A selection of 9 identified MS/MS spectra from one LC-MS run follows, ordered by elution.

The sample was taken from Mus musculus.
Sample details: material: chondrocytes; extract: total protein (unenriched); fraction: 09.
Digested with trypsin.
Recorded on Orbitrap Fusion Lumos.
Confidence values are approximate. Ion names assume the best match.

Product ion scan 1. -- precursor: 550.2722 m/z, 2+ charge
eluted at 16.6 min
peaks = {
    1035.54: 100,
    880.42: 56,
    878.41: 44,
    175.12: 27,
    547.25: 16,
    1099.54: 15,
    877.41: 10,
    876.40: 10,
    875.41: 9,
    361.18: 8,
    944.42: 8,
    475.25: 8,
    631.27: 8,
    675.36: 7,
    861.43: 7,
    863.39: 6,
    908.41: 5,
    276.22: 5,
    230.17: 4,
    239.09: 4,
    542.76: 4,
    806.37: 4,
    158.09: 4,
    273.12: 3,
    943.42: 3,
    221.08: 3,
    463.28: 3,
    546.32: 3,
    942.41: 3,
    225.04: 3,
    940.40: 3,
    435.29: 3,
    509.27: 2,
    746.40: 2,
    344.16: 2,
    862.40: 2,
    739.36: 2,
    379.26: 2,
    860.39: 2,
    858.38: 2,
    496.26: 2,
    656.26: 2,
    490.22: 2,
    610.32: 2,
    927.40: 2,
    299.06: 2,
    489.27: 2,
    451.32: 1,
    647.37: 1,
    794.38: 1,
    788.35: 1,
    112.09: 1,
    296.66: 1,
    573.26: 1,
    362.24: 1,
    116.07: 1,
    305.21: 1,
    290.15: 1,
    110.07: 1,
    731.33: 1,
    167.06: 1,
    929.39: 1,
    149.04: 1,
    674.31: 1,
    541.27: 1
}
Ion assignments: 175.12 -> y1 | 290.15 -> y2 | 361.18 -> y3 | 490.22 -> y4 | 362.24 -> b1 | 463.28 -> b2 | 610.32 -> b3 | 739.36 -> b4 | 158.09 -> y1-NH3 | 273.12 -> y2-NH3 | 344.16 -> y3-NH3 | 573.26 -> y5-CH4SO | 674.31 -> y6-CH4SO | 546.32 -> b3-CH4SO | 675.36 -> b4-CH4SO | 746.40 -> b5-CH4SO | 861.43 -> b6-CH4SO | 435.29 -> a2 | 541.27 -> precursor-H2O^2 | 1099.54 -> precursor | 112.09 -> R-NH3 immonium | 305.21 -> tag ion
Sequences that fit: {"[+304.2071]-GTM[+15.9949]EADR": "probable, 90%"}
Precursor error: -0.2 ppm
Cleavages seen: 6 of 6

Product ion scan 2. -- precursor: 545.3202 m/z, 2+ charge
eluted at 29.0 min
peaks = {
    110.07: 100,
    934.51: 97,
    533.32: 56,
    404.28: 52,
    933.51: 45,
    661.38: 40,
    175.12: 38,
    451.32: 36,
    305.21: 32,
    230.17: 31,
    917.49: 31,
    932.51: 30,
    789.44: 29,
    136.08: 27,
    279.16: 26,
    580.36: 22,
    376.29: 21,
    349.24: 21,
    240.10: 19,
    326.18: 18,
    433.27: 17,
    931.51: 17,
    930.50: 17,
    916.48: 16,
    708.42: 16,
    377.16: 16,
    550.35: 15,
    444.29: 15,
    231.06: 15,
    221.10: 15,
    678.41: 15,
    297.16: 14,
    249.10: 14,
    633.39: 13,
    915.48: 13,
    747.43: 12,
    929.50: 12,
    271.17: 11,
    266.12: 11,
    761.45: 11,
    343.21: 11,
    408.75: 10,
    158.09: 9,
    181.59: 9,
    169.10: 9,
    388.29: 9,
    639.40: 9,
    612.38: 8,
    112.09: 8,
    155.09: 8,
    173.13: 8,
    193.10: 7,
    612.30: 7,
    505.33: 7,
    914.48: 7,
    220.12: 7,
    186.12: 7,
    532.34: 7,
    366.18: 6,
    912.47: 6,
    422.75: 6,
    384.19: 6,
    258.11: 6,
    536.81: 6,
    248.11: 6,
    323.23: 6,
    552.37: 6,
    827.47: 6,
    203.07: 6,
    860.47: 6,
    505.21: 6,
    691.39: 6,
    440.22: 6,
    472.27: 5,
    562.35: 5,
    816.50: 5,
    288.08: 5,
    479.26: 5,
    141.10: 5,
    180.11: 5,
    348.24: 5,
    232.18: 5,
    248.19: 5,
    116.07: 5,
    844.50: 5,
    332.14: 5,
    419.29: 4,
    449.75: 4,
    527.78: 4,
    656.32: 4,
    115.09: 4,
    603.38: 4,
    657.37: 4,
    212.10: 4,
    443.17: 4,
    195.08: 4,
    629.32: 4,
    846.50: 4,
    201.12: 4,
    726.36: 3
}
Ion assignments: 175.12 -> y1 | 343.21 -> y3 | 657.37 -> y6 | 433.27 -> b1 | 532.34 -> b2 | 633.39 -> b3 | 747.43 -> b4 | 158.09 -> y1-NH3 | 326.18 -> y3-NH3 | 440.22 -> y4-NH3 | 536.81 -> precursor-NH3^2 | 112.09 -> R-NH3 immonium | 305.21 -> tag ion
Sequences that fit: {"[+304.2071]-QVTNPAR": "probable, 90%"}
Precursor error: -0.4 ppm
Cleavages seen: 5 of 6

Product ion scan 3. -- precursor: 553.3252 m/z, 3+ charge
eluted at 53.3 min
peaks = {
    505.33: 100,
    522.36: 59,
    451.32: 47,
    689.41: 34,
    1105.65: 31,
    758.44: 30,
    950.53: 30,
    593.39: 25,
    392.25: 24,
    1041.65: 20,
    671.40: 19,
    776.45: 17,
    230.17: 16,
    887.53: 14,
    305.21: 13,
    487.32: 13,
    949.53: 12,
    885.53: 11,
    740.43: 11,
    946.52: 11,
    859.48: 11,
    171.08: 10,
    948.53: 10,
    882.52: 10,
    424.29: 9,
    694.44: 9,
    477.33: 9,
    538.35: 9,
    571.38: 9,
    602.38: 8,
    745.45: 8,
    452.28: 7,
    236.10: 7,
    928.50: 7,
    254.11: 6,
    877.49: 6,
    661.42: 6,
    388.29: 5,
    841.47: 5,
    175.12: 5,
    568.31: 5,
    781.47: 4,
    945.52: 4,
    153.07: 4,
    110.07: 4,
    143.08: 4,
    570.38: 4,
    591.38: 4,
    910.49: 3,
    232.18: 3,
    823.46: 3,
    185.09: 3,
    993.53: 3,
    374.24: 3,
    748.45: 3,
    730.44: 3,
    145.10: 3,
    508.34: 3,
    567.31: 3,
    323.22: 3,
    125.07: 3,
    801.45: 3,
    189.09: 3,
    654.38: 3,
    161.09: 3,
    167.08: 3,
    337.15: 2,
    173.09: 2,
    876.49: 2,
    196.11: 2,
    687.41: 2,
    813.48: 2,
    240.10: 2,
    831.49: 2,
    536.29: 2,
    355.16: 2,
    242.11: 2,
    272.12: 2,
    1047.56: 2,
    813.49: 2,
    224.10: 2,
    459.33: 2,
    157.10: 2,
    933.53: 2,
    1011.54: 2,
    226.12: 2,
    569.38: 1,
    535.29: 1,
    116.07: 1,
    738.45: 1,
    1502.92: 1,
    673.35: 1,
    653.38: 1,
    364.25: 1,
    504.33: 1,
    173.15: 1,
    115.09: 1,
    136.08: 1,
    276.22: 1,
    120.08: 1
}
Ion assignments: 451.32 -> y1 | 522.36 -> y2 | 593.39 -> y3 | 694.44 -> y4 | 781.47 -> y5 | 882.52 -> y6 | 392.25 -> b1 | 505.33 -> b2 | 602.38 -> b3 | 689.41 -> b4 | 776.45 -> b5 | 877.49 -> b6 | 568.31 -> y9-H2O^2 | 487.32 -> b2-H2O | 671.40 -> b4-H2O | 758.44 -> b5-H2O | 859.48 -> b6-H2O | 946.52 -> b7-H2O | 1047.56 -> b8-H2O | 364.25 -> a1 | 477.33 -> a2 | 661.42 -> a4 | 748.45 -> a5 | 115.09 -> internal-AA-CO | 143.08 -> internal-AA | 145.10 -> internal-TA-CO | 157.10 -> internal-PS-CO | 161.09 -> internal-ST-CO | 167.08 -> internal-PS-H2O | 171.08 -> internal-ST-H2O | 173.09 -> internal-TA | 185.09 -> internal-PS | 189.09 -> internal-ST | 254.11 -> internal-PSS-H2O | 272.12 -> internal-PSS | 305.21 -> tag ion
Sequences that fit: {"[+304.2071]-SLPSSTSTAAK[+304.2071]": "confident, 99%"}
Precursor error: -0.3 ppm
Cleavages seen: 10 of 10

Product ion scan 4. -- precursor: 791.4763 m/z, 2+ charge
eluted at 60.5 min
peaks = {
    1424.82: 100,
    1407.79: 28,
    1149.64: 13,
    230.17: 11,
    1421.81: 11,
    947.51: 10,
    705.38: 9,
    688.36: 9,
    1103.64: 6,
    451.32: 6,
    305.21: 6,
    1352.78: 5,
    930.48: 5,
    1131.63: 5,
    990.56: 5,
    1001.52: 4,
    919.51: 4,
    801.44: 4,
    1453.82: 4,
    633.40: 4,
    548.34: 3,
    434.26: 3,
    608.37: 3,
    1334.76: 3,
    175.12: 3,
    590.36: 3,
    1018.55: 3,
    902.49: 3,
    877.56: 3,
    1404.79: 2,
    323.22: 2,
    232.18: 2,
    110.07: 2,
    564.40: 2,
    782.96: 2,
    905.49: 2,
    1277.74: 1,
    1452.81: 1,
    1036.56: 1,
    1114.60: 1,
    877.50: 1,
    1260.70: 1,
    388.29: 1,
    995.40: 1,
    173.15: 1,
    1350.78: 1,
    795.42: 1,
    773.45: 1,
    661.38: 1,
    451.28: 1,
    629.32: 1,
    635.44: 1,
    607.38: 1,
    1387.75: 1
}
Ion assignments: 451.32 -> y1 | 564.40 -> y2 | 635.44 -> y3 | 877.56 -> y5 | 434.26 -> b1 | 590.36 -> b2 | 705.38 -> b3 | 947.51 -> b5 | 1018.55 -> b6 | 1131.63 -> b7 | 688.36 -> b3-NH3 | 801.44 -> b4-NH3 | 930.48 -> b5-NH3 | 1001.52 -> b6-NH3 | 1114.60 -> b7-NH3 | 919.51 -> a5 | 990.56 -> a6 | 1103.64 -> a7 | 782.96 -> precursor-NH3^2 | 305.21 -> tag ion
Sequences that fit: {"[+304.2071]-ERDIEALK[+304.2071]": "confident, 99%"}
Precursor error: -0.2 ppm
Cleavages seen: 6 of 7

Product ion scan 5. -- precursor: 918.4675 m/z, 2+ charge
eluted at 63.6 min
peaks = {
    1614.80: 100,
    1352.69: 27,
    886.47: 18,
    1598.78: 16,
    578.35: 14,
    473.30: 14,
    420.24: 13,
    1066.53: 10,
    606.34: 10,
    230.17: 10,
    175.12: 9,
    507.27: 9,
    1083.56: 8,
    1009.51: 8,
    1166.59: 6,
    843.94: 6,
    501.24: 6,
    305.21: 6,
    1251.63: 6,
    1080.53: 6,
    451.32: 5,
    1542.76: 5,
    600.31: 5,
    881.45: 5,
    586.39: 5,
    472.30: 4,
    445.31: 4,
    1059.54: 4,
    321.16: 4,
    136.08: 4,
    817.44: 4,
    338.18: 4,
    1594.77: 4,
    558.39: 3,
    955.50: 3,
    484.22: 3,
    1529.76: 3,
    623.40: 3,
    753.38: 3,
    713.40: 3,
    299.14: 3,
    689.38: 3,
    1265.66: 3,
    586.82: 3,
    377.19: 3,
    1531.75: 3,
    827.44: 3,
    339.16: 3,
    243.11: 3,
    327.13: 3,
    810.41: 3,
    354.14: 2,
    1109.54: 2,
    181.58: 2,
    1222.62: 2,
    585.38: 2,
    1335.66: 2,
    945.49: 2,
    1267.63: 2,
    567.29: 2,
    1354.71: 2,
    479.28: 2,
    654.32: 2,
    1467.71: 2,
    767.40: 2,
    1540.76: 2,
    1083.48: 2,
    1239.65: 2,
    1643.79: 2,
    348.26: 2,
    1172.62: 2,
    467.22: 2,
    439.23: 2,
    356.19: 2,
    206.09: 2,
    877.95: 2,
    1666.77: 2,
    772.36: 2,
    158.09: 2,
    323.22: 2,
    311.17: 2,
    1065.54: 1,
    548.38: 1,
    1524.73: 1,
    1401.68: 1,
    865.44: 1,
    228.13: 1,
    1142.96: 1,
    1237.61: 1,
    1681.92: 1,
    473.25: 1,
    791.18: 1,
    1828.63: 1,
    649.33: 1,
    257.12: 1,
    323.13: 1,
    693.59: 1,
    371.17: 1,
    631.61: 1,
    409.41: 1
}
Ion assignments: 175.12 -> y1 | 338.18 -> y2 | 501.24 -> y3 | 600.31 -> y4 | 713.40 -> y5 | 827.44 -> y6 | 955.50 -> y7 | 1083.56 -> y8 | 420.24 -> b1 | 507.27 -> b2 | 606.34 -> b3 | 753.38 -> b4 | 158.09 -> y1-NH3 | 321.16 -> y2-NH3 | 484.22 -> y3-NH3 | 810.41 -> y6-NH3 | 1066.53 -> y8-NH3 | 1166.59 -> y9-CH4SO | 1265.66 -> y10-CH4SO | 1352.69 -> y11-CH4SO | 689.38 -> b4-CH4SO | 817.44 -> b5-CH4SO | 945.49 -> b6-CH4SO | 1059.54 -> b7-CH4SO | 1172.62 -> b8-CH4SO | 479.28 -> a2 | 578.35 -> a3 | 886.47 -> precursor-CH4SO^2 | 356.19 -> internal-QNL | 371.17 -> internal-QQN | 136.08 -> Y immonium | 305.21 -> tag ion
Sequences that fit: {"[+304.2071]-DSVM[+15.9949]QQNLVYYR": "confident, 99%"}
Precursor error: -0.2 ppm
Cleavages seen: 11 of 11

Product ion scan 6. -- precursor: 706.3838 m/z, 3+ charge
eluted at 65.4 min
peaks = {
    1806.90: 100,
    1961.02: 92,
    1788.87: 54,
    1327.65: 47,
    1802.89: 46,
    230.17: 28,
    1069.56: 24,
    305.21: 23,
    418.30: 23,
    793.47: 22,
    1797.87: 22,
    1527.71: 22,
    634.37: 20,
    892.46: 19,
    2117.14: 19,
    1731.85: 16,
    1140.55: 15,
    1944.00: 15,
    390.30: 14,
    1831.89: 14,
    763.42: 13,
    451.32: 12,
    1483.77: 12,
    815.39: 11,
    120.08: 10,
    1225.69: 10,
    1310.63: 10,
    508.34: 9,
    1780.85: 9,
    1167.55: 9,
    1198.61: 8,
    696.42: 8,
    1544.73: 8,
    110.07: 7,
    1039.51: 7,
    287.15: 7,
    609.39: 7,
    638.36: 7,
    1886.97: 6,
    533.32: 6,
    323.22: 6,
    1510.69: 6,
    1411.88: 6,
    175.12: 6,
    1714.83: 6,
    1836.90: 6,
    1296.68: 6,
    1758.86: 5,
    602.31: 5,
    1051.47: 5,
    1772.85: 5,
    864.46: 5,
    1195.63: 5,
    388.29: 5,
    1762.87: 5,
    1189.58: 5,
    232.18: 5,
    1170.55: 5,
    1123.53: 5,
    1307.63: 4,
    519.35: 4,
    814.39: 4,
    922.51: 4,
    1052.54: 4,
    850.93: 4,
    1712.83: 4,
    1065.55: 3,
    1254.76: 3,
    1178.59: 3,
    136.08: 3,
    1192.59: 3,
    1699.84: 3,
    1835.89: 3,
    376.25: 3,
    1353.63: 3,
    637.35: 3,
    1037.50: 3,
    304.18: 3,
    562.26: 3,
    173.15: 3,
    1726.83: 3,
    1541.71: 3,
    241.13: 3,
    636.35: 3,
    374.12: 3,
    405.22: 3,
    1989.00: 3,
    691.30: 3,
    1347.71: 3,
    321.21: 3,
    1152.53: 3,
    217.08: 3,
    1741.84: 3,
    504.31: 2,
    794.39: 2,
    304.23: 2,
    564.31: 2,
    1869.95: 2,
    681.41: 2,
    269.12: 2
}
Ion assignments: 451.32 -> y1 | 508.34 -> y2 | 609.39 -> y3 | 696.42 -> y4 | 793.47 -> y5 | 922.51 -> y6 | 1225.69 -> y8 | 1483.77 -> y10 | 1699.84 -> y12 | 418.30 -> b1 | 519.35 -> b2 | 634.37 -> b3 | 763.42 -> b4 | 892.46 -> b5 | 1195.63 -> b7 | 1178.59 -> b7-NH3 | 1307.63 -> b8-NH3 | 390.30 -> a1 | 864.46 -> a5 | 2117.14 -> precursor | 374.12 -> internal-DEE | 562.26 -> internal-EEFR | 120.08 -> F immonium | 305.21 -> tag ion
Sequences that fit: {"[+304.2071]-LTDEEFREPSTGK[+304.2071]": "confident, 99%"}
Precursor error: -0.1 ppm
Cleavages seen: 11 of 12

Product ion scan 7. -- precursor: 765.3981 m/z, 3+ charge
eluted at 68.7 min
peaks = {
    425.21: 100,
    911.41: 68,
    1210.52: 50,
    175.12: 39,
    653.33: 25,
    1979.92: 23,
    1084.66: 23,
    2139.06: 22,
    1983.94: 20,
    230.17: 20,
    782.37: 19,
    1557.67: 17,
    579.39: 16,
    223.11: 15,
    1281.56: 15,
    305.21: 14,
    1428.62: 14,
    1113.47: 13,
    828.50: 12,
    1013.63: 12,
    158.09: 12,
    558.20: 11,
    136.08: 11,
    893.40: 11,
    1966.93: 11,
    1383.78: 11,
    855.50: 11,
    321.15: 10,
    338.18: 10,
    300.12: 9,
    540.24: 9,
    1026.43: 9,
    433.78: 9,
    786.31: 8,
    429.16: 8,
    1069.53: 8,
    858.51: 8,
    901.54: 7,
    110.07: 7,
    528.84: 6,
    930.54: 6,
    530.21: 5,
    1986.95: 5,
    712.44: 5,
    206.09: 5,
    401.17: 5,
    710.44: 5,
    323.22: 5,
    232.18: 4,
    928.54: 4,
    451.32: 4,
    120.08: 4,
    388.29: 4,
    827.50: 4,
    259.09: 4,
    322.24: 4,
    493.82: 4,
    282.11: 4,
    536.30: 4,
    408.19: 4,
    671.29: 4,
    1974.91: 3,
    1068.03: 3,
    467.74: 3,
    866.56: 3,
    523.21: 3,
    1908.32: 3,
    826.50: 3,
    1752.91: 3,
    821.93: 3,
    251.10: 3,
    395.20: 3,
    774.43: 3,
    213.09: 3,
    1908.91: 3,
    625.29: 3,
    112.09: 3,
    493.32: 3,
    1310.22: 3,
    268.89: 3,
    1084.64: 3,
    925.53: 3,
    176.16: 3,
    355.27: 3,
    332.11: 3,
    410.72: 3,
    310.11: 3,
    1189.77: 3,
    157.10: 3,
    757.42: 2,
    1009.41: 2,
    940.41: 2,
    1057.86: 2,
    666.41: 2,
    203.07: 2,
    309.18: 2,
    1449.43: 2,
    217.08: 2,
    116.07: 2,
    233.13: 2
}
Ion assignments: 175.12 -> y1 | 338.18 -> y2 | 425.21 -> y3 | 540.24 -> y4 | 653.33 -> y5 | 782.37 -> y6 | 911.41 -> y7 | 1026.43 -> y8 | 1113.47 -> y9 | 1210.52 -> y10 | 1281.56 -> y11 | 1428.62 -> y12 | 1557.67 -> y13 | 866.56 -> b2 | 433.78 -> b2^2 | 1013.63 -> b3 | 1084.66 -> b4 | 1383.78 -> b7 | 158.09 -> y1-NH3 | 321.15 -> y2-NH3 | 408.19 -> y3-NH3 | 523.21 -> y4-NH3 | 893.40 -> y7-H2O | 1009.41 -> y8-NH3 | 203.07 -> internal-SD | 223.11 -> internal-SY-CO | 251.10 -> internal-SY | 259.09 -> internal-EE | 282.11 -> internal-PSD-H2O | 300.12 -> internal-PSD | 332.11 -> internal-SDE | 429.16 -> internal-PSDE | 558.20 -> internal-PSDEE | 671.29 -> internal-PSDEEL | 112.09 -> R-NH3 immonium | 120.08 -> F immonium | 136.08 -> Y immonium | 305.21 -> tag ion
Sequences that fit: {"[+304.2071]-K[+304.2071]EFAPSDEELDSYR": "confident, 99%"}
Precursor error: +0.1 ppm
Cleavages seen: 13 of 13

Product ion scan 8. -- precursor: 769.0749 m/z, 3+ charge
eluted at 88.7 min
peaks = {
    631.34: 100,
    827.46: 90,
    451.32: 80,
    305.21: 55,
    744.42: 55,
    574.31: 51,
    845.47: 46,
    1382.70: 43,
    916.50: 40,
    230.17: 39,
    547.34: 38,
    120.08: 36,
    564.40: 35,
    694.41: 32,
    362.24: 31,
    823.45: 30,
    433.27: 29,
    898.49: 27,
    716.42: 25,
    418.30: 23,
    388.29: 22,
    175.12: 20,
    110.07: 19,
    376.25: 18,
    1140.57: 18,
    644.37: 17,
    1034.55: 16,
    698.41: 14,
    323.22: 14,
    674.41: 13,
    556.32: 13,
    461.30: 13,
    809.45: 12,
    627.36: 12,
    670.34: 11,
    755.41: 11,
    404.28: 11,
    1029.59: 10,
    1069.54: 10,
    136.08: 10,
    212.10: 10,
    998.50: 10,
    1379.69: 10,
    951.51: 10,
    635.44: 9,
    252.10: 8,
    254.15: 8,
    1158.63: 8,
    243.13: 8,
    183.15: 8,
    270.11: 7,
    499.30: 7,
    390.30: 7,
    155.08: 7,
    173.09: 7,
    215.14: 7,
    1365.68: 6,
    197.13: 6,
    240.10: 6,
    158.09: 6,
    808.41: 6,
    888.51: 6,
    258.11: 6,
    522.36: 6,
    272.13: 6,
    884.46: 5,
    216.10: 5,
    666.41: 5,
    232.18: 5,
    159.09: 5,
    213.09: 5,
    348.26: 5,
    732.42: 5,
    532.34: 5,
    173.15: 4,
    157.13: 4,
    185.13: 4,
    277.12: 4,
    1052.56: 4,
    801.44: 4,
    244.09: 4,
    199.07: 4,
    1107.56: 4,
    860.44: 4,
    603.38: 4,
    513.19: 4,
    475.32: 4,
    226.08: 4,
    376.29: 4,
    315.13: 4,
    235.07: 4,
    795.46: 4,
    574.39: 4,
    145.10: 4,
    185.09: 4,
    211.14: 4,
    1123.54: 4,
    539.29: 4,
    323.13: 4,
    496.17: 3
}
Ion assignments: 175.12 -> y1 | 499.30 -> y4 | 556.32 -> y5 | 627.36 -> y6 | 755.41 -> y7 | 884.46 -> y8 | 998.50 -> y9 | 1069.54 -> y10 | 1140.57 -> y11 | 418.30 -> b1 | 547.34 -> b2 | 694.41 -> b3 | 823.45 -> b4 | 951.51 -> b5 | 1052.56 -> b6 | 158.09 -> y1-NH3 | 272.13 -> y2-NH3 | 539.29 -> y5-NH3 | 1123.54 -> y11-NH3 | 1034.55 -> b6-H2O | 390.30 -> a1 | 666.41 -> a3 | 795.46 -> a4 | 315.13 -> internal-ANE | 120.08 -> F immonium | 305.21 -> tag ion
Sequences that fit: {"[+304.2071]-IEFEQTLAANEQAGPINR": "confident, 99%"}
Precursor error: -0.3 ppm
Cleavages seen: 15 of 17

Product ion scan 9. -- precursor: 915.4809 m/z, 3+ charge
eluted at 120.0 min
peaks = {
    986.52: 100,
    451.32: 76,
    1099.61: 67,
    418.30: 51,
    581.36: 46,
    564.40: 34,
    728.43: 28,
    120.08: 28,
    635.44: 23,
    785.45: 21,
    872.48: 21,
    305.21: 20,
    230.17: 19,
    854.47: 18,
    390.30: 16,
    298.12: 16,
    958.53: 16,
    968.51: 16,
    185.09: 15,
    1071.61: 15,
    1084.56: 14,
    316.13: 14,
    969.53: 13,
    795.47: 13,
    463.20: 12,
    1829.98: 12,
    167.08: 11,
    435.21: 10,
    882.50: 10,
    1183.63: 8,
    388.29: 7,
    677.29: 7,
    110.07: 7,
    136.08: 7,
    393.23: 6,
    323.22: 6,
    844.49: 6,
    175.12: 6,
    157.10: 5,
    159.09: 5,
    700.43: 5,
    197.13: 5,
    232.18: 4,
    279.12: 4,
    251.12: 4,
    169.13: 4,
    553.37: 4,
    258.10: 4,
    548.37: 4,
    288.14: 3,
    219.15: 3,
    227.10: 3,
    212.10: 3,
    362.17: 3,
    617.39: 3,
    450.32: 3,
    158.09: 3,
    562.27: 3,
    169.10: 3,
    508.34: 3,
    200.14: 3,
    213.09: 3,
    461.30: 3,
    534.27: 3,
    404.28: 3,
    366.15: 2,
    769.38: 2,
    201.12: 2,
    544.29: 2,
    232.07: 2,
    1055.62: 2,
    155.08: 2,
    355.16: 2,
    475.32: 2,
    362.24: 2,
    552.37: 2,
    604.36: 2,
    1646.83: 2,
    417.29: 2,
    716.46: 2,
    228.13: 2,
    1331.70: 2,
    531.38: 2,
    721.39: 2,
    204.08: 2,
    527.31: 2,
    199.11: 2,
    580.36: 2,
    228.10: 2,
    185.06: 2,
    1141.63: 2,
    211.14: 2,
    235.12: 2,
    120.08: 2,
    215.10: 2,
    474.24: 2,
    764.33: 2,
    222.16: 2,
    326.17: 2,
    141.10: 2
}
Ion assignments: 451.32 -> y1 | 564.40 -> y2 | 635.44 -> y3 | 795.47 -> y4 | 882.50 -> y5 | 969.53 -> y6 | 1084.56 -> y7 | 1183.63 -> y8 | 418.30 -> b1 | 581.36 -> b2 | 728.43 -> b3 | 785.45 -> b4 | 872.48 -> b5 | 986.52 -> b6 | 1099.61 -> b7 | 534.27 -> y7-NH3^2 | 854.47 -> b5-H2O | 968.51 -> b6-H2O | 390.30 -> a1 | 553.37 -> a2 | 700.43 -> a3 | 844.49 -> a5 | 958.53 -> a6 | 1071.61 -> a7 | 157.10 -> internal-PS-CO | 167.08 -> internal-PS-H2O | 185.09 -> internal-PS | 200.14 -> internal-NI-CO | 204.08 -> internal-C[+57.0215]A-CO | 211.14 -> internal-IP | 215.10 -> internal-VD | 228.13 -> internal-NI | 232.07 -> internal-C[+57.0215]A | 251.12 -> internal-MF-CO | 279.12 -> internal-MF | 298.12 -> internal-PSM-H2O | 316.13 -> internal-PSM | 362.17 -> internal-FVD | 366.15 -> internal-SMF | 463.20 -> internal-PSMF | 562.27 -> internal-PSMFV | 677.29 -> internal-PSMFVD | 120.08 -> F immonium | 136.08 -> Y immonium | 305.21 -> tag ion
Sequences that fit: {"[+304.2071]-IYFGSNIPSMFVDSSC[+57.0215]ALK[+304.2071]": "confident, 99%"}
Precursor error: -0.1 ppm
Cleavages seen: 15 of 18